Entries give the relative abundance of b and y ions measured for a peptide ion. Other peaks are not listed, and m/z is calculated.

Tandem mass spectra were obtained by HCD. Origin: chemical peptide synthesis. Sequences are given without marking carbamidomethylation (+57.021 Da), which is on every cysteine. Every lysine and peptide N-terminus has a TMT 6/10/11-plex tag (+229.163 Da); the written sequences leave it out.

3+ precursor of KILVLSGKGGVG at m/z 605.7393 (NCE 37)
(294.218, 250) [b1^2+] (350.760, 430) [b2^2+] (407.302, 999) [b3^2+] (456.836, 589) [b4^2+]
(513.378, 280) [b5^2+] (556.894, 90) [b6^2+] (585.405, 30) [b7^2+] (587.428, 90) [b1]
(646.409, 50) [y5] (700.512, 70) [b2] (703.430, 170) [y6] (790.462, 340) [y7]
(813.596, 100) [b3] (821.055, 40) [b10^2+] (903.546, 230) [y8] (912.665, 80) [b4]
(1002.615, 110) [y9] (1025.749, 40) [b5] (1112.781, 20) [b6] (1115.699, 60) [y10]
(1228.783, 20) [y11]

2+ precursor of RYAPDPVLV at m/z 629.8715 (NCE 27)
(231.170, 100) [y2] (416.729, 999) [b5^2+] (427.292, 140) [y4] (465.256, 50) [b6^2+]
(514.790, 320) [b7^2+] (571.332, 470) [b8^2+] (620.372, 20) [b3] (832.451, 140) [b5]
(1028.573, 50) [b7]

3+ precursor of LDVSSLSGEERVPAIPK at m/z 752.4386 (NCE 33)
(237.168, 20) [y2^2+] (343.254, 200) [b1] (376.276, 60) [y1] (377.755, 40) [y5^2+]
(458.281, 549) [b2] (473.328, 999) [y2] (505.340, 220) [y7^2+] (557.350, 120) [b3]
(569.861, 619) [y8^2+] (586.413, 60) [y3] (644.382, 60) [b4] (657.450, 30) [y4]
(701.872, 260) [b11^2+] (706.409, 50) [y11^2+] (731.414, 160) [b5] (751.407, 140) [b12^2+]
(754.502, 450) [y5] (762.951, 40) [y12^2+] (806.467, 50) [y13^2+] (835.452, 60) [b14^2+]
(844.498, 60) [b6] (849.983, 100) [y14^2+] (853.571, 110) [y6] (891.994, 130) [b15^2+]
(899.517, 170) [y15^2+] (931.530, 60) [b7] (957.031, 80) [y16^2+] (988.551, 20) [b8]
(1117.594, 160) [b9] (1246.636, 20) [b10]

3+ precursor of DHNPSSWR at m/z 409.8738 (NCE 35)
(175.119, 430) [y1] (241.632, 420) [b2^2+] (298.653, 529) [b3^2+] (316.661, 370) [y5^2+]
(345.197, 919) [b1] (347.180, 20) [b4^2+] (361.198, 130) [y2] (373.683, 20) [y6^2+]
(448.230, 320) [y3] (482.256, 999) [b2] (535.262, 639) [y4] (596.299, 210) [b3]
(632.315, 959) [y5] (746.358, 40) [y6]

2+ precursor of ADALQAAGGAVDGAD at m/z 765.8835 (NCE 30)
(134.045, 133) [y1] (205.082, 155) [y2] (262.103, 111) [y3] (301.207, 89) [b1]
(377.130, 222) [y4] (416.234, 200) [b2] (476.199, 155) [y5] (487.271, 244) [b3]
(600.355, 488) [b4] (728.414, 999) [b5] (799.451, 932) [b6] (870.488, 866) [b7]
(927.510, 333) [b8] (984.531, 488) [b9] (1055.568, 822) [b10] (1154.637, 333) [b11]
(1269.664, 111) [b12]